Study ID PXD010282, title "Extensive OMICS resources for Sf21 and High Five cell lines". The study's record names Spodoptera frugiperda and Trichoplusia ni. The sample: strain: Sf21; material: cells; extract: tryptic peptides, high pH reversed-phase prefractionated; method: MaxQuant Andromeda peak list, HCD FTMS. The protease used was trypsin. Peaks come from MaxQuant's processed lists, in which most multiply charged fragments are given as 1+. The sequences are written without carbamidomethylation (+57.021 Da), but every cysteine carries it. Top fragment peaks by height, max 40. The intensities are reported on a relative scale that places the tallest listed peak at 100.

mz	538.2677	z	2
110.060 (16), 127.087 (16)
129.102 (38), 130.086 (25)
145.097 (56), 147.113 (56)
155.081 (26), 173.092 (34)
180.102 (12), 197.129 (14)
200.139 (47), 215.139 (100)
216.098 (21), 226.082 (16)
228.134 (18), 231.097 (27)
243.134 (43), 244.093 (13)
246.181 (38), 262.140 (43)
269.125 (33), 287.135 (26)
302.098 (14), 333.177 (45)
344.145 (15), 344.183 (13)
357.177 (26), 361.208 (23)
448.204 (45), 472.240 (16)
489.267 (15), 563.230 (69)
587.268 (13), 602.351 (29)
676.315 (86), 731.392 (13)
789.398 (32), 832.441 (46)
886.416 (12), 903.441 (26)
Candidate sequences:
1. ATNLLDDADK: confident, 99%
PTMs: none
Molecular formula: C44H74N12O19
Monoisotopic mass: 1074.5193 Da
Precursor mass error: +1.4 ppm
Matched intensity: 61%
Bonds covered: 8 of 9
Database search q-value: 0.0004
Identified fragments: 129.102 -> y1-H2O; 130.086 -> y1-NH3; 145.097 -> a2; 147.113 -> y1; 155.081 -> b2-H2O; 173.092 -> b2; 200.139 -> internal-NL-CO; 216.098 -> internal-TN; 228.134 -> internal-NL; 262.140 -> y2; 269.125 -> b3-H2O; 287.135 -> b3; 302.098 -> internal-DDA; 333.177 -> y3; 344.145 -> internal-LDD; 448.204 -> y4; 563.230 -> y5; 676.315 -> y6; 789.398 -> y7; 886.416 -> y8-NH3; 903.441 -> y8